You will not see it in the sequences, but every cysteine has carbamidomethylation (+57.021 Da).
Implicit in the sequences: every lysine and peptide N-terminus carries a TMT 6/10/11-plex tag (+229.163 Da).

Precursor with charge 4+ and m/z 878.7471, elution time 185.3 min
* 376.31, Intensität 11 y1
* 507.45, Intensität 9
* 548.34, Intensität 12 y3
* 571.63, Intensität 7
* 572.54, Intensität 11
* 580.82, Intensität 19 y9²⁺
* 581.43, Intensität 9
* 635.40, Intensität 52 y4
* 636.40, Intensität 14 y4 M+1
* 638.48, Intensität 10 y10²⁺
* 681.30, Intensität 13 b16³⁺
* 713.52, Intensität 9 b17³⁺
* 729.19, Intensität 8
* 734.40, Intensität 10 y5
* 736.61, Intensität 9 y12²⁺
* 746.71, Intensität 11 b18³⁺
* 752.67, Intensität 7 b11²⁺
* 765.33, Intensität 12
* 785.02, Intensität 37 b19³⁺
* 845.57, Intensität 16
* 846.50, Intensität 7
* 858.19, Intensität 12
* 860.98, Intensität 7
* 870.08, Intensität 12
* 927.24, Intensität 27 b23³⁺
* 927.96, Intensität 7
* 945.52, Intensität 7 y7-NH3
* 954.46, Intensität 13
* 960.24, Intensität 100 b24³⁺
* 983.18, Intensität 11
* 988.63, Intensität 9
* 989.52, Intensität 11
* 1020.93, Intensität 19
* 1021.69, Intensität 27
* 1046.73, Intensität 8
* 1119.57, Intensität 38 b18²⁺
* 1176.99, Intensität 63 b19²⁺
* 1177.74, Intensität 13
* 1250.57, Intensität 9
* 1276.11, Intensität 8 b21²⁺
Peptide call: NILLHQLQSARPVILDPVDPTNNVSGDK [90%]
PTMs: only the fixed ones; Molecular formula: C149[13C]8H261N41[15N]2O47; Calculated mass: 3510.9564 Da; Precursor mass error: +0.8 ppm; Backbone bonds with an ion: 10 of 27; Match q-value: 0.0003; Protein match: 2'-5'-oligoadenylate synthase 2 (OAS2, P29728)

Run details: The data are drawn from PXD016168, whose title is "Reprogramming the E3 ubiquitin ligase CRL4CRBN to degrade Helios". The sample derives from Homo sapiens. Sample details: run type: fraction series; strain: Jurkat; material: cells; health: T-cell acute lymphoblastic leukemia cell line; time: 4 hours; tmt channels: vehicle (DMSO) x3, ALV1 1 µM, ALV2 1 µM; fraction: 13. Enzyme: trypsin. How were the spectra acquired? On Orbitrap Fusion Lumos, using CID. Fragment masses are of low resolution, good to about 0.5 m/z.